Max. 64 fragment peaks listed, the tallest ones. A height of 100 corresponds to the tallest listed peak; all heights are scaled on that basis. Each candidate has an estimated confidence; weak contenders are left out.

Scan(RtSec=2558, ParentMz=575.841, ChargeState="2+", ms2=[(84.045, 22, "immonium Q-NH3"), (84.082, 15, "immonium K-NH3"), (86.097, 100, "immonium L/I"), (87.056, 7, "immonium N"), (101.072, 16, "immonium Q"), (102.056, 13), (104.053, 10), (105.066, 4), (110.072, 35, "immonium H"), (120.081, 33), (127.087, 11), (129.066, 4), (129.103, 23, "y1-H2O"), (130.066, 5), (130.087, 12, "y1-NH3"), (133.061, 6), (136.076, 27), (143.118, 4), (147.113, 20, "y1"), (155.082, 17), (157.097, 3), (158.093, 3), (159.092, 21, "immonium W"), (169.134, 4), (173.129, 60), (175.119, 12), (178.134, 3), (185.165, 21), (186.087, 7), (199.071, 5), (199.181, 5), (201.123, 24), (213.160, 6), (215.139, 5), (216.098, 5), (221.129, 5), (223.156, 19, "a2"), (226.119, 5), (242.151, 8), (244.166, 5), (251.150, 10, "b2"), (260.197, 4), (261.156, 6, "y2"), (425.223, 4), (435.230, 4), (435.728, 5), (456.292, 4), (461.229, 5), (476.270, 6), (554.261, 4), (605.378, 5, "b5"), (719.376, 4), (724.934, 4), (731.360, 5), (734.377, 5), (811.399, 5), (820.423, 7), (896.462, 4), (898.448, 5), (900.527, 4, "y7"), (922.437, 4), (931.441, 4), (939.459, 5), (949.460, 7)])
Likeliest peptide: HILQLWVNK
P(correct): 99%
Modified residues: none
Chemical formula: C55H87N15O12
Monoisotopic mass: 1149.6659 Da
Bonds covered: 4 of 8
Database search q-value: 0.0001
Order not fixed by the main ion series: H1-I2, L3-L5, W6-V7
Another precursor seems to contribute: SIETGWDTLK [z=2] - 201.123 b2; 260.197 y2; 476.270 y4; 719.376 y6; 820.423 y7; 949.460 y8

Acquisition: Cleaved with trypsin. Fragmentation | HCD.